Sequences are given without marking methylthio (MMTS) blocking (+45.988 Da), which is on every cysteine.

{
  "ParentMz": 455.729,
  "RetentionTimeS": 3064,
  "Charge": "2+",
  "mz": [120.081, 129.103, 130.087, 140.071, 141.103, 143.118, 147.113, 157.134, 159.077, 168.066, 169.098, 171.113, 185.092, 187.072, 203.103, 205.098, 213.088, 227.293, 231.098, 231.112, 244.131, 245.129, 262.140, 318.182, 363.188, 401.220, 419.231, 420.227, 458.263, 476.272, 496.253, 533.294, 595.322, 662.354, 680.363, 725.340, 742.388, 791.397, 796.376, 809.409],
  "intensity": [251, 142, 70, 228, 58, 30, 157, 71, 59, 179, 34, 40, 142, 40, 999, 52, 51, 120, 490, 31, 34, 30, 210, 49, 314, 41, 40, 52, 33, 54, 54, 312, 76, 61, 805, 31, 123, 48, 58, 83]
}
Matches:
1) TEFGLTDK, confident, 99%
Modifications: none; Molecular formula: C40H63N9O15; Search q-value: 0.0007; Measured neutral mass: 909.443 Da
Matched peaks: 120.081 imm F | 129.103 y1-H2O+ | 130.087 y1-NH3+ | 143.118 GL-CO internal | 147.113 y1+ | 171.113 GL internal | 203.103 a2+ | 205.098 FG internal | 213.088 b2-H2O+ | 231.098 b2+ | 244.131 y2-H2O+ | 262.140 y2+ | 318.182 FGL internal | 363.188 y3+ | 419.231 FGLT internal | 458.263 y4-H2O+ | 476.272 y4+ | 533.294 y5+ | 662.354 y6-H2O+ | 680.363 y6+ | 791.397 y7-H2O+ | 809.409 y7+

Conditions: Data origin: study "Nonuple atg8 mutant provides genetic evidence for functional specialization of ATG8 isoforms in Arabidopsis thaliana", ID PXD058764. Species: Arabidopsis thaliana. Sample details: strain: Col-0; material: seedlings, 7-day-old; extract: streptavidin pull-down of biotinylated proteins, on-bead trypsin digest. Digested with trypsin. Tandem mass spectra were obtained on Orbitrap Exploris 480 by means of HCD fragmentation.